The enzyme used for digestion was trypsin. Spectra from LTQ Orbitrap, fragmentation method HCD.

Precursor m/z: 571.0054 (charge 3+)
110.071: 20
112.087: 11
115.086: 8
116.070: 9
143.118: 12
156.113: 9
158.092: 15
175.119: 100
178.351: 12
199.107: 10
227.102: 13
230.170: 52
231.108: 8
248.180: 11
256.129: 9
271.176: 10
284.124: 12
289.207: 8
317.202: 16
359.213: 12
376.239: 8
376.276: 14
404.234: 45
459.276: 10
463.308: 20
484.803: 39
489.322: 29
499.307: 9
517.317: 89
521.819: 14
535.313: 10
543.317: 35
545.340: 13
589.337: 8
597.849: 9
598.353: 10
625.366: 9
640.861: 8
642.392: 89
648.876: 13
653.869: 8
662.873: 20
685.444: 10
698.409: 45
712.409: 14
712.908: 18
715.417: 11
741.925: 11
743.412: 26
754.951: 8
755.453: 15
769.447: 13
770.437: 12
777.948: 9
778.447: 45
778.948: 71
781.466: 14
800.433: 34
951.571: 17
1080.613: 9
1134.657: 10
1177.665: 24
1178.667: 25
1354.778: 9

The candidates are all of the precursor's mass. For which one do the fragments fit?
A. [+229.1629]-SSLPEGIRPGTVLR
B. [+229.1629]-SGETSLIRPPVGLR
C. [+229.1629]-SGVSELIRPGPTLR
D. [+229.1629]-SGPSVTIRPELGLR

[+229.1629]-SSLPEGIRPGTVLR, option A.

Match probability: 0.99
What each peak is: 112.09 is R-NH3 immonium | 158.09 is y1-NH3 | 175.12 is y1 | 199.11 is int. PE-CO | 227.10 is int. PE | 230.17 is intact tag | 256.13 is int. PGT | 271.18 is y2-NH3 | 284.12 is int. PEG | 289.21 is a1 | 317.20 is b1 | 376.24 is a2 | 404.23 is b2 | 484.80 is y9^2+ | 489.32 is a3 | 499.31 is b3-H2O | 517.32 is b3 | 535.31 is b8^2+ | 545.34 is y5 | 589.34 is y11-NH3^2+ | 597.85 is y11^2+ | 598.35 is y11^2+ M+1 | 625.37 is y6-NH3 | 642.39 is y6 | 653.87 is b11-H2O^2+ | 662.87 is b11^2+ | 712.41 is b12^2+ | 712.91 is b12^2+ M+1 | 715.42 is a5 | 743.41 is b5 | 781.47 is y7-NH3 | 800.43 is b6 | 951.57 is y9-NH3 | 1080.61 is y10-NH3 | 1177.67 is y11-NH3 | 1178.67 is y11-NH3 M+1